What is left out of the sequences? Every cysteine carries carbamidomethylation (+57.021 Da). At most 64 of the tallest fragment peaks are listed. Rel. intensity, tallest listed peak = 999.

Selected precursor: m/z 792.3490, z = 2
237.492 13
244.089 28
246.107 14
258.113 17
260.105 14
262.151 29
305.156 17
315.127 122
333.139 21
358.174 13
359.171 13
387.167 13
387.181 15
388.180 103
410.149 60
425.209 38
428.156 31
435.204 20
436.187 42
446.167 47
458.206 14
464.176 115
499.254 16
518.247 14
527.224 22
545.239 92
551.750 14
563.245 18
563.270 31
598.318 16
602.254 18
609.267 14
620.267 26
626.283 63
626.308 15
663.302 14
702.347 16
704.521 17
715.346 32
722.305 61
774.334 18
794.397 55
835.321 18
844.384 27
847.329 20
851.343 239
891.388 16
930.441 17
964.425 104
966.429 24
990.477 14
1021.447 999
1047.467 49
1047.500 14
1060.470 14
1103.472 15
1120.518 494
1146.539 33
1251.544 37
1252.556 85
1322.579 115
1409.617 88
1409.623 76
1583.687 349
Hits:
* SSSAMVGIECHYSR (near certain, 99%)
PTMs: only the fixed ones
Precursor mass error: -2.1 ppm
Bonds covered: 10 of 13
Protein: Zona pellucida sperm-binding protein 3 (LOC109059198, A0A8C1VY51)
Observed mass: 1582.683 Da
Residues whose order the peaks leave open: C10-H11, S13-R14
Fragment assignments: 262.151 y2, 425.209 y3, 722.305 y5, 851.343 y6, 964.425 y7, 1021.447 y8, 1120.518 y9, 1251.544 y10, 626.283 y10++, 1322.579 y11, 1409.623 y12, 333.139 b4, 464.176 b5, 563.245 b6, 620.267 b7, 1103.472 y9-NH3, 551.750 y9-H2O++, 244.089 b3-H2O, 315.127 b4-H2O, 446.167 b5-H2O, 545.239 b6-H2O, 602.254 b7-H2O, 715.346 b8-H2O, 844.384 b9-H2O, 436.187 a5, 1583.687 precursor, 246.107 internal SSA, 359.171 internal AMVG

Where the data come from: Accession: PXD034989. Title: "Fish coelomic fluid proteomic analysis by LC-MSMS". Protein digestion was performed with trypsin. Recorded on timsTOF Pro.